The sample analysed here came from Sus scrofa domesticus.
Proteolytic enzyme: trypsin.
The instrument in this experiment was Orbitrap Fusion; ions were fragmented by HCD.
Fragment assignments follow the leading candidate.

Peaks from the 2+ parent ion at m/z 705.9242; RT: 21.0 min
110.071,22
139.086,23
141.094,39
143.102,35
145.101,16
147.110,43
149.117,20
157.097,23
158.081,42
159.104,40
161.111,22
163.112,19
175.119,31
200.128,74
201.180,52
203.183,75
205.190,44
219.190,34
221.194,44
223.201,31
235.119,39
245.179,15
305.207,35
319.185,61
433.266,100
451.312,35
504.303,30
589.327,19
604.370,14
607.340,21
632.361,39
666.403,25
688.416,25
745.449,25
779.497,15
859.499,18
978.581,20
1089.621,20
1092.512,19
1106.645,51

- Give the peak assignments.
  y1 +K[iTRAQ8plex] 451.31
y3 +NT 666.40
y4 +L 779.50
y6 +AQ 978.58
b1 +[iTRAQ8plex]-Q 433.27
b2 +A 504.30
b3 +Q 632.36
b4 +L 745.45
b5 +N 859.50
a3 604.37

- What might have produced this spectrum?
  [iTRAQ8plex]-QAQLNTK[iTRAQ8plex] (almost certain, 99%)